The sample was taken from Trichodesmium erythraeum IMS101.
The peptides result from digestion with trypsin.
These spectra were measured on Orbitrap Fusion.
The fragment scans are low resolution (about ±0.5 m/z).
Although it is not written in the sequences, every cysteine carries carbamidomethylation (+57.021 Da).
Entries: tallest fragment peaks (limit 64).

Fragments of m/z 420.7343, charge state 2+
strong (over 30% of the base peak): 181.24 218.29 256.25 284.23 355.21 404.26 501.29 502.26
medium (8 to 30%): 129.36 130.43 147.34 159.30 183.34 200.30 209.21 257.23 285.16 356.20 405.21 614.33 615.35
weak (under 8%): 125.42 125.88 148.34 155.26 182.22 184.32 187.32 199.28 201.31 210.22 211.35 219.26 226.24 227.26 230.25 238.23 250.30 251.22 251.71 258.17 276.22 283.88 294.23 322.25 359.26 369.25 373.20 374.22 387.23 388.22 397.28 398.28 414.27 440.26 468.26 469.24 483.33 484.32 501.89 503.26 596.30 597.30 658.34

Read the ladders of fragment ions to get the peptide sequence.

Precursor record: m/z 420.7343 | charge 2+ | neutral mass 839.454 Da.

y-ion ladder, read starting at the C-terminus, from H2O plus a proton (19.018):
y1 147.34: +128.32 = K/Q
y2 218.29: +70.95 = A
y3 404.26: +185.97 = W
y4 501.29: +97.03 = P
y5 614.33: +113.04 = L/I
MH+ - last y ion: 226.13 = possibly E + P, or L/I + L/I

Partial sequence: {226.13}LPWA(K/Q). Mass does not tell L from I, so L stands for either.

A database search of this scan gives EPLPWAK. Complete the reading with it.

226.13 = EP (calculated 226.095)
The peptide's calculated mass is 839.454 Da.

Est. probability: 99%
Annotated peaks:
* 147.34 = y1
* 159.30 = imm W
* 199.28 = a2
* 200.30 = y2-18
* 209.21 = b2-18
* 218.29 = y2
* 251.22 = y4^2+
* 387.23 = y3-17
* 404.26 = y3
* 405.21 = y3 M+1
* 483.33 = y4-18
* 501.29 = y4
* 614.33 = y5